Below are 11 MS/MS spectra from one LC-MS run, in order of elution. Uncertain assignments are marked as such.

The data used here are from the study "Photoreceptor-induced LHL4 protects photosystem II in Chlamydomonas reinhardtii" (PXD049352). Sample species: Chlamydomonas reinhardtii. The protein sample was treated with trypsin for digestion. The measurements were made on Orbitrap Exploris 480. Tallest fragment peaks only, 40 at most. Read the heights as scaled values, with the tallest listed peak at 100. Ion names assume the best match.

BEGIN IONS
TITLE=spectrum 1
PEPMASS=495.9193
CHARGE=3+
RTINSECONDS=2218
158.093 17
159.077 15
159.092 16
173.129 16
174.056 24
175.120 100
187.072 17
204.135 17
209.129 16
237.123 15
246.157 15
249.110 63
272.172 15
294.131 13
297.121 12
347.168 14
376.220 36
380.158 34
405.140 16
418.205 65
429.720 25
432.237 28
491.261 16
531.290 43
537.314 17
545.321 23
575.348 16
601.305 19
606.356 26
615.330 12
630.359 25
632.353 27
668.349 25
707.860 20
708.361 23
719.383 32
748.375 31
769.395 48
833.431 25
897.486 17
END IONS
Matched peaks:
ion	m/z
y(1) +R	175.120
y(3) +GD	347.168
y(4) +A	418.205
y(5) +L	531.290
y(6) +H	668.349
y(7) +T	769.395
y(8) +K	897.486
y(12)++	707.860
y(1)-NH3	158.093
int(GEW[+31.9898])	405.140
imm(W)	159.092
y(12)++ isotope	708.361
Plausible peptides:
  AGEW[+31.9898]LKTHLAGDR 85%
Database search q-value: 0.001

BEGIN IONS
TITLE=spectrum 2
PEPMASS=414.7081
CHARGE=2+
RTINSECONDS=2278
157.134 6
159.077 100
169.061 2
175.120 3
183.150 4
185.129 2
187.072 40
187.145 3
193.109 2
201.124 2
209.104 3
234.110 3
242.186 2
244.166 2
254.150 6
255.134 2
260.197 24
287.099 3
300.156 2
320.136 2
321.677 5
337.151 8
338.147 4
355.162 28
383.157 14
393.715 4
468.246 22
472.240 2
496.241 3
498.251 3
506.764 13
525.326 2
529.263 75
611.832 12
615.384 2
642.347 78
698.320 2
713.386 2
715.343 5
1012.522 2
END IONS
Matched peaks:
ion	m/z
y(2) +IK	260.197
y(4) +N[-17.0265]D	472.240
y(5) +G	529.263
y(6) +L	642.347
y(6)++	321.677
y(7) +A	713.386
b(2) +DA	187.072
b(3) +L	300.156
y(2)-H2O	242.186
b(2)-H2O	169.061
a(2)	159.077
int(AL-CO)	157.134
int(AL)	185.129
int(LGN[-17.0265]D)	383.157
Plausible peptides:
  DALGN[-17.0265]DIK 70%

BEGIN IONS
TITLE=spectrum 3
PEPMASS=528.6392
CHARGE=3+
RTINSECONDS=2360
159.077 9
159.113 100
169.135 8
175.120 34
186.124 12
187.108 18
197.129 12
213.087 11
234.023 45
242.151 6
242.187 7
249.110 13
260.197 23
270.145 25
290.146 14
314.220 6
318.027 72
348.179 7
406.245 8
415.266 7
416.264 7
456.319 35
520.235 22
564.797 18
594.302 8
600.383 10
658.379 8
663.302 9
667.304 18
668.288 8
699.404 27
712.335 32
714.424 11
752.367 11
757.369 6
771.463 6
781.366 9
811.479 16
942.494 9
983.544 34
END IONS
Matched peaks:
ion	m/z
y(2) +LK	260.197
y(4) +PV	456.319
y(6) +SD	658.379
y(7) +L	771.463
y(9) +PD	983.544
y(12)++ +TK[+57.0215]K	699.404
b(2) +SV	187.108
b(10)++	564.797
y(2)-H2O	242.187
b(3)-H2O	270.145
a(2)	159.113
int(TK[+57.0215]K)	415.266
Plausible peptides:
  SVTK[+57.0215]KPDLSDPVLK 20%
  SVTKK[+57.0215]PDLSDPVLK 20%
The doubt is over which residue is modified.

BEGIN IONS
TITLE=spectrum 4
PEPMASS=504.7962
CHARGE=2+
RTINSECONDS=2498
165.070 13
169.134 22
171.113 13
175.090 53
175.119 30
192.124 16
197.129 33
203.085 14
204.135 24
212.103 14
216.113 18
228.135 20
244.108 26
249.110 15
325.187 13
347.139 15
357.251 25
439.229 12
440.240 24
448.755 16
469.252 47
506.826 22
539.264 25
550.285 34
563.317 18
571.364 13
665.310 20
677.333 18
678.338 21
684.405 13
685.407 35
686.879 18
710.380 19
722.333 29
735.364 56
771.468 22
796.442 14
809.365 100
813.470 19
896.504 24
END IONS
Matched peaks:
ion	m/z
y(3) +PIK	357.251
y(6) +NVN	684.405
b(2) +[+26.0157]-IG	197.129
b(3) +Q	325.187
b(4) +N	439.229
a(2)	169.134
Plausible peptides:
  [+26.0157]-IGQNVNPIK 40%

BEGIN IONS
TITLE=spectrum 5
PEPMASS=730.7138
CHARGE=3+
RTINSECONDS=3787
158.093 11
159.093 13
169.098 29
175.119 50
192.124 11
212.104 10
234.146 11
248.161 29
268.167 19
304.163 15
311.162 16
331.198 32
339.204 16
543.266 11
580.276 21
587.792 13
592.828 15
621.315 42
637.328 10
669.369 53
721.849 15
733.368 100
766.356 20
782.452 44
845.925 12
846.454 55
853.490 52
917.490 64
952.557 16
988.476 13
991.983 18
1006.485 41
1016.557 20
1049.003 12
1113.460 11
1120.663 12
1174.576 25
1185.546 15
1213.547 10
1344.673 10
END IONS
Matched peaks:
ion	m/z
y(1) +R	175.119
y(2) +E	304.163
y(6)	733.368
y(7) +L	846.454
y(8) +A	917.490
y(9) +V	1016.557
y(11)++ +PA	592.828
b(9)	1006.485
b(11) +PA	1174.576
b(11)++	587.792
b(12)++ +V	637.328
b(13) +A	1344.673
y(1)-NH3	158.093
y(6)-CH4SO	669.369
y(7)-CH4SO	782.452
y(8)-CH4SO	853.490
y(9)-CH4SO	952.557
b(9)-H2O	988.476
b(10)-H2O++	543.266
int(AP)	169.098
int(PAV)	268.167
int(APAV)	339.204
Plausible peptides:
  LKQYEADSAPAVALKAT[-18.0106]M[+15.9949]ER 15%
  LKQYEADSAPAVALKATM[+15.9949]E[-18.0106]R 10%
The doubt is over which residue is modified.

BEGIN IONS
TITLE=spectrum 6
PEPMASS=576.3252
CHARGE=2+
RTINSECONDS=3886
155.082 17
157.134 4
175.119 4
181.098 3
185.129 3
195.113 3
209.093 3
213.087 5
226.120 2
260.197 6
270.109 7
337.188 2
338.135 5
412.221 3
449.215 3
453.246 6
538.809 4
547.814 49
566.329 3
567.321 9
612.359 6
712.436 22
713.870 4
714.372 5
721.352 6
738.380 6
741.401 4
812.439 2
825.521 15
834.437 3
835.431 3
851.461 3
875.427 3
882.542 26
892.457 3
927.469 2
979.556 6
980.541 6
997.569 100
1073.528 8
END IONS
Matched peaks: none
Plausible peptides: none found

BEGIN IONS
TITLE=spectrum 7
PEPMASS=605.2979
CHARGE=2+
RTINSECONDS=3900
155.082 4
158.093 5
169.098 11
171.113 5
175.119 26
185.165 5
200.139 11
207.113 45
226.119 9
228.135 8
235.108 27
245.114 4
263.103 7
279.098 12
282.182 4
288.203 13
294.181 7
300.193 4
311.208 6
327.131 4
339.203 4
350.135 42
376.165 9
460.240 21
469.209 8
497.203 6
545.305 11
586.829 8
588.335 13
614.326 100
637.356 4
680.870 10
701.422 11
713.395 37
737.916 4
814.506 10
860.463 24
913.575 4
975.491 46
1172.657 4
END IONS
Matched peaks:
ion	m/z
y(1) +R	175.119
y(2) +I	288.203
y(4) +QE	545.305
y(5) +S[-18.0106]	614.326
y(6) +V	713.395
y(7) +F	860.463
y(8) +D	975.491
b(2) +AY	235.108
b(3) +D	350.135
b(4) +F	497.203
y(1)-NH3	158.093
a(2)	207.113
a(4)	469.209
int(VS[-18.0106])	169.098
int(DF)	263.103
int(YD)	279.098
int(S[-18.0106]QE)	327.131
Plausible peptides:
  AYDFVS[-18.0106]QEIR 85%
  AYDFVSQE[-18.0106]IR 5%
The doubt is over which residue is modified.
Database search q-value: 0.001

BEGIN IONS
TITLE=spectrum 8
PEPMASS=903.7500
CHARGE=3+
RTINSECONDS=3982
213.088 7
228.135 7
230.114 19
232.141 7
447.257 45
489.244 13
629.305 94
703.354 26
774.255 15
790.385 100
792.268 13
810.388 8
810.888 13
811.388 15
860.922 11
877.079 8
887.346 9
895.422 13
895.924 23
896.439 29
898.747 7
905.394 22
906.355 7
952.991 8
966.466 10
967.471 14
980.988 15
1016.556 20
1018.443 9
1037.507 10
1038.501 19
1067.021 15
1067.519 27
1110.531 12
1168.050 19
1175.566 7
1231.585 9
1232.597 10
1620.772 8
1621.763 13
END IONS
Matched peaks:
ion	m/z
y(2) +GR	232.141
y(4) +QE	489.244
y(8)	966.466
y(9) +A	1037.507
y(11) +GH	1231.585
y(14)++ +GW[+31.9898]L	810.388
b(3) +TGA	230.114
y(14)++ isotope	810.888
y(14)++ 2nd isotope	811.388
y(11) isotope	1232.597
Plausible peptides:
  TGAM[+15.9949]NSGDGIAVGW[+31.9898]LGHASFKDQEGR 40%

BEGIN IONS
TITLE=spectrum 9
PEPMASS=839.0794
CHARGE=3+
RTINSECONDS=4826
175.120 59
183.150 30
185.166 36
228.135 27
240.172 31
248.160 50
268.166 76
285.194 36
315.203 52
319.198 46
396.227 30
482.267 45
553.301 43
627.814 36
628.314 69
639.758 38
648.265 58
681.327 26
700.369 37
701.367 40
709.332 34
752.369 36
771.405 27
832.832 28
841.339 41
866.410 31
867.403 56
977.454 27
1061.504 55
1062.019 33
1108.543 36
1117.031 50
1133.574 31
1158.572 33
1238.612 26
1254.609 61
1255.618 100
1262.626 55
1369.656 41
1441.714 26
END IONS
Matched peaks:
ion	m/z
y(2) +TK	248.160
y(3) +A	319.198
y(4) +Y	482.267
y(5) +A	553.301
y(6) +F	700.369
y(7) +A	771.405
y(12)	1254.609
y(12)++	627.814
y(13) +N[+0.9840]	1369.656
b(3) +GPL	268.166
b(4) +Q	396.227
a(3)	240.172
Plausible peptides:
  GPLQNLSDHLAN[+0.9840]PGTNNAFAYATK 60%
  GPLQN[+0.9840]LSDHLANPGTNNAFAYATK 20%
The doubt is over which residue is modified.

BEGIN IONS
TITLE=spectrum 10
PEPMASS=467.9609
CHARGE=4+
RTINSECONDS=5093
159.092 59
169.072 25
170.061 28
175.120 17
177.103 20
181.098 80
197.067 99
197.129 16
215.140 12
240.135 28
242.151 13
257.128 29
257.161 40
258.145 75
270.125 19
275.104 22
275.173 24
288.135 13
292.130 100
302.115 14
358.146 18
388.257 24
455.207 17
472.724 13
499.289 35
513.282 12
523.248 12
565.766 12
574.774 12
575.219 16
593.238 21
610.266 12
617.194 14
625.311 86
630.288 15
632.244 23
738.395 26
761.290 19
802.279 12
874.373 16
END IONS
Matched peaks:
ion	m/z
y(2) +QK	275.173
y(3) +I	388.257
y(7)++	472.724
y(9)++ +GF	574.774
b(2) +YQ	292.130
b(4) +WD	593.238
y(2)-H2O	257.161
y(2)-NH3	258.145
y(4)-H2O	523.248
y(9)-H2O++	565.766
y(10)-NH3++	630.288
b(2)-NH3	275.104
b(6)-NH3	761.290
imm(W)	159.092
Plausible peptides:
  YQWDQGFFQQEIQK with an aluminium ion in place of three protons (+23.958 Da) (unlocalised) 40%

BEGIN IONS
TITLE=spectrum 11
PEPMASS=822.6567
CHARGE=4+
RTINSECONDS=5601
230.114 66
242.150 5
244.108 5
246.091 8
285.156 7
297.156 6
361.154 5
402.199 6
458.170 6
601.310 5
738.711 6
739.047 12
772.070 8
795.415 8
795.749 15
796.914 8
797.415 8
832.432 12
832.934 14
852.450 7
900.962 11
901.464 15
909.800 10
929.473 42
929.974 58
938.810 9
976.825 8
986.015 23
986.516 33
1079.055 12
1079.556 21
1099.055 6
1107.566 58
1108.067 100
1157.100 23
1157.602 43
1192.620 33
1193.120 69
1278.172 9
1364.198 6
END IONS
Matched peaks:
ion	m/z
y(13)++	796.914
y(14)++ +A	832.432
y(15)++ +H	900.962
y(16)++ +G	929.473
y(17)++ +L	986.015
y(18)++ +W	1079.055
y(19)++ +G	1107.566
y(19)+++	738.711
y(20)++ +V	1157.100
y(21)++ +A	1192.620
y(21)+++	795.415
b(3) +TGA	230.114
b(4) +M	361.154
y(19)-NH3++	1099.055
b(5)-NH3	458.170
int(GIA)	242.150
y(19)+++ isotope	739.047
y(21)+++ isotope	795.749
y(13)++ isotope	797.415
y(14)++ isotope	832.934
y(15)++ isotope	901.464
y(16)++ isotope	929.974
y(17)++ isotope	986.516
y(18)++ isotope	1079.556
y(19)++ isotope	1108.067
y(20)++ isotope	1157.602
y(21)++ isotope	1193.120
Plausible peptides:
  TGAMNSGDGIAVGWLGHASFKDQE[-18.0106]GRELFVR 10%
  TGAMNSGDGIAVGWLGHASFKDQEGRE[-18.0106]LFVR 10%
  TGAMNSGDGIAVGWLGHASFKD[-18.0106]QEGRELFVR 5%
  TGAMNSGDGIAVGWLGHAS[-18.0106]FKDQEGRELFVR 5%
The doubt is over which residue is modified.